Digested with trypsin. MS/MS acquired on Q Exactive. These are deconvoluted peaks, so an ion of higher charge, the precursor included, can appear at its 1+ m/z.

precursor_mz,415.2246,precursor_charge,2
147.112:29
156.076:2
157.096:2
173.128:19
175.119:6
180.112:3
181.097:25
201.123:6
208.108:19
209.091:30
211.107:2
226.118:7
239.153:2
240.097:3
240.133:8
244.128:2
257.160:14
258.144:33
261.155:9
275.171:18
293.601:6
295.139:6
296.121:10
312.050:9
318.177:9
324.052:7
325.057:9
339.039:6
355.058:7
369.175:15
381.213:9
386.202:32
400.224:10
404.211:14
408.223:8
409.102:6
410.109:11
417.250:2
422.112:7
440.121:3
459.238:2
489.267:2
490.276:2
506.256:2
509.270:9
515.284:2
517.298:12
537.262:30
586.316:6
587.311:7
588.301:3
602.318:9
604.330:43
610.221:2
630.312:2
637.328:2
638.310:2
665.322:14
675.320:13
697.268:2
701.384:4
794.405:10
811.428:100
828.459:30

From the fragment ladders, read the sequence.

The precursor appears at m/z 415.2246 with charge 2+; its neutral mass is 828.435 Da.

Beginning at water plus a proton (19.018), read the y ions from the C-terminus:
y1 147.112: +128.094 = K
y2 275.171: +128.059 = Q
y3 404.211: +129.040 = E
y4 517.298: +113.087 = L/I
y5 604.330: +87.032 = S
y6 701.384: +97.054 = P
End of the y ladder to MH+: 128.06 = Q

The match is QPSLEQK (calculated mass 828.434 Da). These steps cannot tell L from I.

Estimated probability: 0.99
Fragment ions: 147.112 y1; 275.171 y2; 404.211 y3; 517.298 y4; 604.330 y5; 701.384 y6; 226.118 b2; 257.160 y2-H2O; 258.144 y2-NH3; 386.202 y3-H2O; 586.316 y5-H2O; 587.311 y5-NH3; 208.108 b2-H2O; 209.091 b2-NH3; 295.139 b3-H2O; 296.121 b3-NH3; 408.223 b4-H2O; 537.262 b5-H2O; 665.322 b6-H2O; 173.128 int SL-CO; 201.123 int SL